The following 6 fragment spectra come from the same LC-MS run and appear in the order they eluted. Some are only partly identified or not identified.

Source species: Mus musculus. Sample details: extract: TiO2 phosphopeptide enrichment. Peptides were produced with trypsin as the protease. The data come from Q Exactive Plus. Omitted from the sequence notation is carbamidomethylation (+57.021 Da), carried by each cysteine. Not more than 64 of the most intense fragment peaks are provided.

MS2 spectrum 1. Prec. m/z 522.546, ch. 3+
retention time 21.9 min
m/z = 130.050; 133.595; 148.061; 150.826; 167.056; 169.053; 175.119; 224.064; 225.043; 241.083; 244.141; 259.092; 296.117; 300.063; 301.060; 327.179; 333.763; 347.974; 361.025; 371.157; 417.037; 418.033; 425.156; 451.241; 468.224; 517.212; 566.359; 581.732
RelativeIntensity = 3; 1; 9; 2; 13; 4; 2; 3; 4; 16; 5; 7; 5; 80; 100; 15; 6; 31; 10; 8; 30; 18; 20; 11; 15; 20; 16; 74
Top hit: SRT[+79.9663]PSASHEEQQE
Match probability: 0.75
Alternatives: S[+79.9663]RTPSASHEEQQE [0.10]
Taxon: Mus musculus
Annotated peaks for the leading candidate:
b10 2+	581.732
b9 2+	517.212
b3	425.156
b3-H3PO4	327.179
b9-H3PO4 2+	468.224
y1	148.061
y2-NH3	259.092
b5-H2O 2+	296.117
b2	244.141
y1-H2O	130.050

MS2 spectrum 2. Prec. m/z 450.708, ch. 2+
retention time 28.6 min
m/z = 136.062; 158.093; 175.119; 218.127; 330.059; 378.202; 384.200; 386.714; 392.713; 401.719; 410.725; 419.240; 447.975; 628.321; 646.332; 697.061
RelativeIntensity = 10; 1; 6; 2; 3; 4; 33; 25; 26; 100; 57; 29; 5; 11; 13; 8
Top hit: RASS[+79.9663]PFR
Match probability: 0.90
Alternatives: RAS[+79.9663]SPFR [0.10]
Cleavages seen: 2 of 6
Taxon: Mus musculus
Annotated peaks for the leading candidate:
prec-H3PO4 2+	401.719
b4-H3PO4	384.200
y3	419.240
y6-H3PO4	646.332
b6-H3PO4	628.321
y1	175.119
y1-NH3	158.093

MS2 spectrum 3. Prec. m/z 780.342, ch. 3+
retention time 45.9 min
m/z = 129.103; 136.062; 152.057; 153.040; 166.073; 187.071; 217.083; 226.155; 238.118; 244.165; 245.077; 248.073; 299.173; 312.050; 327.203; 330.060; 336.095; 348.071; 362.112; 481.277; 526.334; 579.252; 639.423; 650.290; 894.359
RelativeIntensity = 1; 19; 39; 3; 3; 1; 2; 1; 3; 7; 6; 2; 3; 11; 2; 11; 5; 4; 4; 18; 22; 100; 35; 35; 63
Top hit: KVAQVLSCEGEDEDEAPGT[+79.9663]PK
Match probability: 0.90
Cleavages seen: 6 of 20
Taxon: Mus musculus
Annotated peaks:
y5	579.252
y8	894.359
b6	639.423
y6	650.290
b5	526.334
y5-H3PO4	481.277
y2	244.165
internal-ED	245.077
internal-PGT[+79.9663]	336.095
internal-VAQ	299.173
y3-H3PO4	327.203
internal-ED-CO	217.083
y2-H2O	226.155
internal-EG	187.071
y1-H2O	129.103

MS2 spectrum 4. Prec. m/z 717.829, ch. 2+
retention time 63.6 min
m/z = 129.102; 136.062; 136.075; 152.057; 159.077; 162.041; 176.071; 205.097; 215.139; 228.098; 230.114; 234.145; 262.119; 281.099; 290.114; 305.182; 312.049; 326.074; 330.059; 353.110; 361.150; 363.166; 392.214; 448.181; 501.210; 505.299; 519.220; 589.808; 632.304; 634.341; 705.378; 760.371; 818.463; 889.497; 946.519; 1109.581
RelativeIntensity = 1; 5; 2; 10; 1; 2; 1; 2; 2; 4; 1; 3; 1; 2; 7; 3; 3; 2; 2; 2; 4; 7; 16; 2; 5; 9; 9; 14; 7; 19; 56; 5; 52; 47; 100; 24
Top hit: TGS[+79.9663]YGALAEISASK
Match probability: 0.95
Cleavages seen: 11 of 13
Taxon: Mus musculus
Annotated peaks:
y10	946.519
y7	705.378
y8	818.463
y9	889.497
y11	1109.581
y6	634.341
y4	392.214
y12-H3PO4 2+	589.808
y5	505.299
b6-H3PO4	519.220
b7-H3PO4	632.304
b3-H3PO4	228.098
y2	234.145
y3	305.182
b5-H3PO4	448.181
Imm-Y	136.075
b3	326.074
b2	159.077
y1-H2O	129.102

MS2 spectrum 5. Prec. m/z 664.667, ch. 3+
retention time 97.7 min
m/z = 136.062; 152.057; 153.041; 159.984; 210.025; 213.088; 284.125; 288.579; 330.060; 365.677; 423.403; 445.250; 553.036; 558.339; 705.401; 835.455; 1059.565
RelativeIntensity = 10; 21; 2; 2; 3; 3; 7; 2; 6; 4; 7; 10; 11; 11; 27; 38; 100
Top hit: DVS[+79.9663]PIVEIPDAAFIQAAR
Match probability: 0.90
Cleavages seen: 4 of 17
Taxon: Mus musculus
Annotated peaks:
y10	1059.565
b8-H3PO4	835.455
y6	705.401
y5	558.339
y4	445.250
b3-H3PO4	284.125
internal-PD	213.088

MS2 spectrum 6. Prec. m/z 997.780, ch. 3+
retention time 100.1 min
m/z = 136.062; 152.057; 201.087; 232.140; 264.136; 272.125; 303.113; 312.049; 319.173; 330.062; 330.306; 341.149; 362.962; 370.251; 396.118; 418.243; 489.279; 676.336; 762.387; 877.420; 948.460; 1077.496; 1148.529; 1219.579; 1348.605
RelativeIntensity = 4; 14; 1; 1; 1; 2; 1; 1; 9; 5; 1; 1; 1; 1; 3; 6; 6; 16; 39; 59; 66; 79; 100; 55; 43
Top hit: LDS[+79.9663]PPPSPITEASEAAEAAEADSWAVSGR
Match probability: 0.80
Alternatives: LDSPPPS[+79.9663]PITEASEAAEAAEADSWAVSGR [0.05]
Taxon: Mus musculus
Annotated peaks for the leading candidate:
y11	1148.529
y10	1077.496
y9	948.460
y8	877.420
y12	1219.579
y13	1348.605
y7	762.387
b7-H3PO4	676.336
y3	319.173
y4	418.243
y5	489.279
b3	396.118
internal-EAA	272.125
internal-EA	201.087
y2	232.140